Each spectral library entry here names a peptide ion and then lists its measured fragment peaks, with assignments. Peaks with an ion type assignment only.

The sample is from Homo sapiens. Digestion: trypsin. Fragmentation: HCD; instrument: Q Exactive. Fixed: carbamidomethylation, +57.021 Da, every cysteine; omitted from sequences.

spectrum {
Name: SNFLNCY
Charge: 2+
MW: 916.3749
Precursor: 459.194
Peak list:
1. 86.0965 = 1000 <immonium L/I>
2. 87.0553 = 96 <immonium N>
3. 120.0803 = 439 <immonium F>
4. 133.0425 = 344 <immonium C(cam)>
5. 136.0751 = 836 <immonium Y>
6. 174.0865 = 87 <a2>
7. 182.0804 = 331 <y1>
8. 185.0547 = 174 <b2-NH3>
9. 202.0813 = 817 <b2>
10. 228.1326 = 49 <int LN>
11. 233.1636 = 143 <int FL-CO>
12. 234.1224 = 38 <int NF-CO>
13. 247.0836 = 38 <int NC-CO>
14. 261.1578 = 83 <int FL>
15. 262.1162 = 28 <int NF>
16. 275.0803 = 125 <int NC>
17. 321.1543 = 37 <a3>
18. 324.0990 = 43 <y2-H2O>
19. 332.1215 = 46 <b3-NH3>
20. 342.1104 = 132 <y2>
21. 349.1493 = 375 <b3>
22. 375.2013 = 65 <int NFL>
23. 456.1527 = 25 <y3>
24. 462.2354 = 40 <b4>
}
Probability correct: 0.90

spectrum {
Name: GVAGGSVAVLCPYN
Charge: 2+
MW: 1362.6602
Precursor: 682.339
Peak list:
1. 129.1018 = 279 <a2>
2. 133.0427 = 148 <immonium C(cam)>
3. 133.0602 = 239 <y1>
4. 136.0751 = 1000 <immonium Y>
5. 157.0966 = 151 <b2>
6. 186.0868 = 131 <int AGG>
7. 200.1388 = 54 <a3>
8. 202.0816 = 117 <int GGS>
9. 228.1330 = 142 <b3>
10. 296.1231 = 172 <y2>
11. 376.1484 = 84 <y3-NH3>
12. 393.1753 = 562 <y3>
13. 411.1971 = 64 <b6-H2O>
14. 421.1528 = 136 <int CPY>
15. 510.2656 = 47 <b7-H2O>
16. 528.2702 = 48 <b7>
17. 536.1823 = 40 <y4-NH3>
18. 553.2026 = 153 <y4>
19. 581.3052 = 95 <b8-H2O>
20. 599.3154 = 93 <b8>
21. 680.3737 = 70 <b9-H2O>
22. 698.3829 = 94 <b9>
}
Probability correct: 0.98

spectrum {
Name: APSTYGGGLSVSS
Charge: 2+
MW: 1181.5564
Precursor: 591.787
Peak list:
1. 86.0967 = 1000 <immonium L/I>
2. 106.0498 = 236 <y1>
3. 136.0754 = 492 <immonium Y>
4. 141.1018 = 88 <a2>
5. 169.0971 = 132 <b2>
6. 172.0715 = 117 <int GGG>
7. 175.0710 = 228 <y2-H2O>
8. 193.0816 = 548 <y2>
9. 339.1648 = 63 <b4-H2O>
10. 691.2984 = 109 <b8>
11. 804.3851 = 141 <b9>
12. 873.4089 = 242 <b10-H2O>
13. 891.4073 = 65 <b10>
}
Probability correct: 0.99